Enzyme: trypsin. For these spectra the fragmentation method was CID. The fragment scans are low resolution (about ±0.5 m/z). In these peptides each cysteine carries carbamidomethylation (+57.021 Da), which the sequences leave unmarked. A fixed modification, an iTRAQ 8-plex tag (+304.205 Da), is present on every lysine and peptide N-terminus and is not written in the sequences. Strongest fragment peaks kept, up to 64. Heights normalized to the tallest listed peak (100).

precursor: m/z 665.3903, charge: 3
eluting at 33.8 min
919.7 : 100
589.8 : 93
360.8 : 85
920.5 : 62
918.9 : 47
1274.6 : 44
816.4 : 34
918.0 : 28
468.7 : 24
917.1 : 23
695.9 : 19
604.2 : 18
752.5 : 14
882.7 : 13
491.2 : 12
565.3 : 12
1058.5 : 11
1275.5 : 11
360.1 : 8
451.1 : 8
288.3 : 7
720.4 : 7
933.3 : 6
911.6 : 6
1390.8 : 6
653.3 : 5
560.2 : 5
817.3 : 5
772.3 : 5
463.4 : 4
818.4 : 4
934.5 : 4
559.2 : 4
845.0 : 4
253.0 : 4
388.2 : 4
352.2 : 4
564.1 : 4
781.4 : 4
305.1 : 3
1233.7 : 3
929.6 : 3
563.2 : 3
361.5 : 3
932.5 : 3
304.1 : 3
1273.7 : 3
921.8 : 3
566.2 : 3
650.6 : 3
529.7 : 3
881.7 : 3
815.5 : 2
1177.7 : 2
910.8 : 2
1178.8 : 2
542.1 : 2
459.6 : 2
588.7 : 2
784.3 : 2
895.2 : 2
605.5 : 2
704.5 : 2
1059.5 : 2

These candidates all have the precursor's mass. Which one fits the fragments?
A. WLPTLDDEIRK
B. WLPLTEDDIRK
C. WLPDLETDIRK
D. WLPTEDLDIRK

Answer C: WLPDLETDIRK.

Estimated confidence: 0.99
Marked peaks: 304.1 is y2++; 720.4 is y3; 360.8 is y3++; 468.7 is y5++; 589.8 is y7++; 695.9 is y9++; 752.5 is y10++; 491.2 is b1; 604.2 is b2; 816.4 is b4; 1058.5 is b6; 529.7 is b6++; 1274.6 is b8; 772.3 is b10++; 817.3 is b4 13C; 1059.5 is b6 13C; 1275.5 is b8 13C